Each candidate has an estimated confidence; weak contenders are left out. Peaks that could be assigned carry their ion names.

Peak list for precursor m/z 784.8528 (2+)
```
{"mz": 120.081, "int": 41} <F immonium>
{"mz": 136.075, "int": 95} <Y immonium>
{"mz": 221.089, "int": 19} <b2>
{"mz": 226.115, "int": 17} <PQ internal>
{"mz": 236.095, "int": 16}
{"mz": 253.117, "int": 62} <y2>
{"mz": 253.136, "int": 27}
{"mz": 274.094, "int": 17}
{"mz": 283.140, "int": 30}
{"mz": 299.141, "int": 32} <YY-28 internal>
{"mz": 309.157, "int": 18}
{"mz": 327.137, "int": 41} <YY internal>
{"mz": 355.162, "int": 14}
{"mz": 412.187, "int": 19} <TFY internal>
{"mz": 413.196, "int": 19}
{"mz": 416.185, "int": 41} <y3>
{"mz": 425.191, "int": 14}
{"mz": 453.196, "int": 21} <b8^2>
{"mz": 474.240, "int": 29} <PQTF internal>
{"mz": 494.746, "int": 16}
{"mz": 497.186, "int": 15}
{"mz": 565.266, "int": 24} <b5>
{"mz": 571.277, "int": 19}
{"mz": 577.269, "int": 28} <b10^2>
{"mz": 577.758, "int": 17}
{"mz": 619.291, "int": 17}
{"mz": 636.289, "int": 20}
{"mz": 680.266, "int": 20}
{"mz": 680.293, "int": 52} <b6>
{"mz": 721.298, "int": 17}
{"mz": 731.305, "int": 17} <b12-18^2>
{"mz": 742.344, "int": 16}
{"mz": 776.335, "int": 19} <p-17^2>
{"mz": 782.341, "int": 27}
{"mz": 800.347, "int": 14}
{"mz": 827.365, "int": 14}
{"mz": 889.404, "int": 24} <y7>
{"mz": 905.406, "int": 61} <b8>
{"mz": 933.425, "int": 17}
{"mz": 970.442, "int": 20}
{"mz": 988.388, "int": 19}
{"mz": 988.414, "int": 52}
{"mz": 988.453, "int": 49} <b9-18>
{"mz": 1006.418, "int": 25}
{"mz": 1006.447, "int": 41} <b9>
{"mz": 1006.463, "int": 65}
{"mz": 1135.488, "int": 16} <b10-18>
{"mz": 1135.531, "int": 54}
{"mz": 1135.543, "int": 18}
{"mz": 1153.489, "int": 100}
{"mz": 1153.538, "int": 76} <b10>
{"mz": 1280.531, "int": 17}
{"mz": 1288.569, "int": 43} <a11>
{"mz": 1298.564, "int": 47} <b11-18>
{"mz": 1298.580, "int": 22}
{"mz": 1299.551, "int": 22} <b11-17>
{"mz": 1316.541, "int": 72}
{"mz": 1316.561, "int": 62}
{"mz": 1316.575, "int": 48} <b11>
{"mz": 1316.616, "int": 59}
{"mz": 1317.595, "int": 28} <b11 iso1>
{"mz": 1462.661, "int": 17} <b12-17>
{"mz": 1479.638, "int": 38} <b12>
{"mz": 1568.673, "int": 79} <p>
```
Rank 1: YGSKEDPQTFYYA
P(correct): 99%
Modified residues: none
Elemental formula: C73H97N15O24
Calculated monoisotopic mass: 1567.6831 Da
Precursor error: +5.1 ppm
Share of listed intensity explained: 54%
Bond coverage: 8 of 12
Protein: Serotransferrin (TF, P02787)
Residues: 104-116
Protein's organism: Homo sapiens

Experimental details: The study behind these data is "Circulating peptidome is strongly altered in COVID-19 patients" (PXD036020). The sample originates from Homo sapiens. Sample conditions: material: citrate plasma; extract: peptides (anion exchange enrichment, C18 SPE); clinical group: severe COVID-19. Digestion enzyme: none used. Tandem mass spectra were obtained on Q Exactive Plus.